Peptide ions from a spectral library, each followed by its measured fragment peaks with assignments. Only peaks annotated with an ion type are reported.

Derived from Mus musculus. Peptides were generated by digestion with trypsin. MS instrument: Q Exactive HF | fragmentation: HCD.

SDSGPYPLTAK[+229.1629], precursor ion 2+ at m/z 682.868
(758.497,999) <y5>
(548.360,721) <y3>
(230.170,495) <intact tag>
(376.275,437) <y1>
(233.128,416) <PY-CO internal>
(447.313,395) <y2>
(661.445,251) <y4>
(183.149,224) <PL-CO internal>
(155.081,169) <GP internal>
(211.144,125) <PL internal>
(136.076,113) <imm(Y)>
(242.113,110) <SGP internal>
(261.123,103) <PY internal>
(203.066,81) <b2>
(921.561,77) <y6>
(740.486,73) <y5-H2O>
(312.191,55) <PLT internal>
(224.103,53) <SGP-H2O internal>
(329.108,50) <b4-H2O>
(426.162,45) <b5-H2O>
(272.088,44) <b3-H2O>
(318.145,41) <GPY internal>
Reliability: confident, 99%